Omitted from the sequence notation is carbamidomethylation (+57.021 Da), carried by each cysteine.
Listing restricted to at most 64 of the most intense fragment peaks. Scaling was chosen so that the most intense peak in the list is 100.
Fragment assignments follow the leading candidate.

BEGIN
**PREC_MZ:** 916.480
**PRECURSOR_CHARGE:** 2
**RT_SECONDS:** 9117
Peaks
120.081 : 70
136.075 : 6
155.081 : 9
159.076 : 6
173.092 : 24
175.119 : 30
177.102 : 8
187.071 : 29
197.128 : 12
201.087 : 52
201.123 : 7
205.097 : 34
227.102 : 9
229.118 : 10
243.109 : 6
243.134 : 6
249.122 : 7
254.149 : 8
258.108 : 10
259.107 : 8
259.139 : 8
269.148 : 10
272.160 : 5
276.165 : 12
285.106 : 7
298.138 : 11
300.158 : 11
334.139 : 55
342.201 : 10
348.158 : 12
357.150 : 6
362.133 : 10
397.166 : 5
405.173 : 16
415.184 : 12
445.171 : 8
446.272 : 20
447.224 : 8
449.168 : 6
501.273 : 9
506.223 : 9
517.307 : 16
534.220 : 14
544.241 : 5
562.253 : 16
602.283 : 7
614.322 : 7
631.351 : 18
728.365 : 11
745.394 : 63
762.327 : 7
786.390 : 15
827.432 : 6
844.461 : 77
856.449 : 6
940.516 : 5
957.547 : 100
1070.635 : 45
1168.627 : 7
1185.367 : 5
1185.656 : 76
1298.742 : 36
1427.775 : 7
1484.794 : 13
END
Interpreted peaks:
mz,ion
957.547,y9+
844.461,y8+
1185.656,y11+
120.081,imm. F
745.394,y7+
334.139,EFG internal
201.087,b2+
1070.635,y10+
1298.742,y12+
205.097,FG internal
175.119,y1+
187.071,GE internal
173.092,a2+
446.272,y4+
631.351,y6+
405.173,b4+
517.307,y5+
534.220,b5+
1484.794,y14+
415.184,GEID internal
276.165,y2+
348.158,b3+
300.158,GEI internal
728.365,y7-NH3+
342.201,IDI internal
229.118,ID internal
506.223,a5+
177.102,FG-CO internal
447.224,FGEI internal
259.139,y2-NH3+
254.149,GIT-H2O internal
201.123,ID-CO internal
1427.775,y13+
1168.627,y11-NH3+
762.327,b7+
614.322,y6-NH3+
243.134,EI internal
159.076,GE-CO internal
243.109,NAG internal
357.150,NNAG internal
827.432,y8-NH3+
272.160,GIT internal
940.516,y9-NH3+
Peptide: AEFGEIDILVNNAGITR
Match confidence: 99%
Other contenders: none
Modified residues: none | Elemental formula: C80H130N22O27 | Intensity explained: 85% | Protein match: 3-oxoacyl-[acyl-carrier-protein] reductase (fabG, B4ETC9) | Position in protein: 75-91 | Measured neutral mass: 1830.945 Da | Order taken from the database: A1-E2, G14-I15

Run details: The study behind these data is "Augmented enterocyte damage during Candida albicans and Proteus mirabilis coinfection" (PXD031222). The study's record names Candida albicans and Proteus mirabilis HI4320. Recorded for this sample: strain: HI4320; medium: KBM cell culture medium; treatment: none (unconditioned medium); time: 5 h. Cleaved with trypsin. Instrument | Q Exactive HF.